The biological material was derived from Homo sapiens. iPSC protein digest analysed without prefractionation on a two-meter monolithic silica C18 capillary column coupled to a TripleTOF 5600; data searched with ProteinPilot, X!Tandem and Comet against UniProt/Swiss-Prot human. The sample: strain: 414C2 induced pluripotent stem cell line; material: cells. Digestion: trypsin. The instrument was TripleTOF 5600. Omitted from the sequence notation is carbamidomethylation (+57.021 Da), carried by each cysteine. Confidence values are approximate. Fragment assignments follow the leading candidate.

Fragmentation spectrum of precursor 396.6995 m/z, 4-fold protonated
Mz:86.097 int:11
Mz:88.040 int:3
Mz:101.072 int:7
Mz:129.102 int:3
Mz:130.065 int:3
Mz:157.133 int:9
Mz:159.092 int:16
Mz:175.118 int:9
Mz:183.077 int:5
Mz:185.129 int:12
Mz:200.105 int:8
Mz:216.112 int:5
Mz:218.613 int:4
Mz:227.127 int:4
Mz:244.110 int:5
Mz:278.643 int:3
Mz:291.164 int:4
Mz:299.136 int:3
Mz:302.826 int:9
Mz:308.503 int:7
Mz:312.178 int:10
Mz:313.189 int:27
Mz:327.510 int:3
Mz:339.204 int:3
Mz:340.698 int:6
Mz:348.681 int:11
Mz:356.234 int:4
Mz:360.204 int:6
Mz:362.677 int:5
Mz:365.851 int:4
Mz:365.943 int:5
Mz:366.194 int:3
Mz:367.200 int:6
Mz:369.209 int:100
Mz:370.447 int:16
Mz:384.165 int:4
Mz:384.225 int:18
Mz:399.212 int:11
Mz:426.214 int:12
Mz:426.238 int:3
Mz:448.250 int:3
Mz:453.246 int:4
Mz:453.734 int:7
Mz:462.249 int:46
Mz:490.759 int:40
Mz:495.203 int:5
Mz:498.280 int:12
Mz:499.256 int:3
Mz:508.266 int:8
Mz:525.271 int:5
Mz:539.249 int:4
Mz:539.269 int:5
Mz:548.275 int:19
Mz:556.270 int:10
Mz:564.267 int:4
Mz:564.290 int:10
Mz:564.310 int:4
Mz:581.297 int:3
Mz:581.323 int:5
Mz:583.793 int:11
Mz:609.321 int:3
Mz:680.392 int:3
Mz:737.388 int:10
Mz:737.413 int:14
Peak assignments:
* 313.189 = b3
* 159.092 = immonium W
* 498.280 = y4
* 185.129 = b2
* 86.097 = immonium L/I
* 399.212 = y3
* 556.270 = b5
* 312.178 = y2
* 175.118 = y1
* 157.133 = a2
* 200.105 = y3++
* 101.072 = immonium Q
* 539.249 = b5-NH3
Candidate: LAQENGWGVMVSHR, 0.99
Mods: none
Monoisotopic mass: 1582.7674 Da
Precursor mass error: +0.9 ppm
Matched intensity: 23%
Measured neutral mass: 1582.769 Da
Order not shown by the fragments: L1-A2, E4-N5, G6-M10